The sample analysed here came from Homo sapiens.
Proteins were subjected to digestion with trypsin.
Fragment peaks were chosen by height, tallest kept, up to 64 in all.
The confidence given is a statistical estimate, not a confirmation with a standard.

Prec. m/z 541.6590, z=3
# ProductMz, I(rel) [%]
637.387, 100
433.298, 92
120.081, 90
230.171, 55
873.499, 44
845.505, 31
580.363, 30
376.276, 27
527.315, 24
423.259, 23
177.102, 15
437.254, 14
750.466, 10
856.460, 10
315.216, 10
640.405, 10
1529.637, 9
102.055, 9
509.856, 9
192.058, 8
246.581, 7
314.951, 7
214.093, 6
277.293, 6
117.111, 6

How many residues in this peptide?
It contains 11 residues.

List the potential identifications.
(tmt)-RASLSEIGFGK(tmt)
Assignment confidence: high, 99%

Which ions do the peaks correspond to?
637.387 → y4
433.298 → y2
120.081 → imm. F
230.171 → tag ion
873.499 → b6
845.505 → a6
580.363 → y3
376.276 → y1
527.315 → b3-NH3
437.254 → b6^2+
750.466 → y5
102.055 → imm. E

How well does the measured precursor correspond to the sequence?
That is an error of -0.3 ppm, since the calculated m/z is 541.6592.

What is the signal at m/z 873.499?
The signal at m/z 873.499 corresponds to b6, namely the first 6 residues (RASLSE), charge 1+.